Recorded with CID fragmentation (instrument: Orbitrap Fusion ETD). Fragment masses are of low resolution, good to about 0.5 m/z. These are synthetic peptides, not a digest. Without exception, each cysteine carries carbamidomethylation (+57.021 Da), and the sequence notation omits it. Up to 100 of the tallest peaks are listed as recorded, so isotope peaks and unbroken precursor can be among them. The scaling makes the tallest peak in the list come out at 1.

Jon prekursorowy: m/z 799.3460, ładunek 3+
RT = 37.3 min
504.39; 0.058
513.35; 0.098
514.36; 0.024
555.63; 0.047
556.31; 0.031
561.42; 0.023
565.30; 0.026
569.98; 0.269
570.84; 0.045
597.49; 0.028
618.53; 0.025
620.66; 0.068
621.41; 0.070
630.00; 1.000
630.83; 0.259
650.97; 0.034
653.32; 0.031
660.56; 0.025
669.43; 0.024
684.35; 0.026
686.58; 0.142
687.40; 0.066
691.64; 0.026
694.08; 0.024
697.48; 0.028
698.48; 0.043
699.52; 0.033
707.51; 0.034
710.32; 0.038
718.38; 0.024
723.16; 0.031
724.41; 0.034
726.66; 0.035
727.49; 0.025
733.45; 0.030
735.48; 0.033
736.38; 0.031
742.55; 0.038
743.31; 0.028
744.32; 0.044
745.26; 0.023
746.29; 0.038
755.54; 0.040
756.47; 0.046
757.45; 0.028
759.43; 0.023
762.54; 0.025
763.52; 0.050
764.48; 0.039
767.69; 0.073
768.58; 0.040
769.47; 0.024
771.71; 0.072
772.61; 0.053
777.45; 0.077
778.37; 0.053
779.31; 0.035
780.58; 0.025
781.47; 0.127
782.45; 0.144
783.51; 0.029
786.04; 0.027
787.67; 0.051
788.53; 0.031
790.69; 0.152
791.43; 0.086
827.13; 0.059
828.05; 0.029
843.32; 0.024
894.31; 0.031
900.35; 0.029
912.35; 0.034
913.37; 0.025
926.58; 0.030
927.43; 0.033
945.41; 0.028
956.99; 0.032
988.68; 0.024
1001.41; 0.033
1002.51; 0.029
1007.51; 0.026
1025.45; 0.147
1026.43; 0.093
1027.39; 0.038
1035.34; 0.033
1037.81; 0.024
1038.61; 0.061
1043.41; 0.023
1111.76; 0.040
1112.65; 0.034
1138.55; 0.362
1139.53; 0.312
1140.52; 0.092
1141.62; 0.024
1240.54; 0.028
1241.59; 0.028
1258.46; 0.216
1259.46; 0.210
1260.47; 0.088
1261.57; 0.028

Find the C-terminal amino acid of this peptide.
That is arginine (R).

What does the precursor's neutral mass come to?
Result 2395.016 Da; calc: (m/z − 1.00728) × 3.

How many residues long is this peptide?
Peptide length = 21 residues.

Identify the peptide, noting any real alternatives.
MDSHSGEPALLPCGTCDM[+15.9949]VFR
Confidence in the match: confident, 99%
Also possible: none in contention

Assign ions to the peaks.
513.35 b10^2 | 569.98 b11^2 | 630.00 y10^2 | 686.58 y11^2 | 744.32 b7 | 745.26 b7+i | 843.32 y6 | 912.35 b9 | 913.37 b9+i | 1001.41 y8 | 1025.45 b10 | 1026.43 b10+i | 1138.55 b11 | 1139.53 b11+i | 1258.46 y10 | 1259.46 y10+i

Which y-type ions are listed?
y6, y8, y10 and y11.

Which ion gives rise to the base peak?
Assignment for m/z 630.00: y10^2, i.e. the last 10 residues (PCGTCDMVFR), charge 2+.

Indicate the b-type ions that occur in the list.
b7, b9, b10 and b11.

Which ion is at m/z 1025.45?
The peak at m/z 1025.45 belongs to b10, i.e. the first 10 residues (MDSHSGEPAL), charge 1+.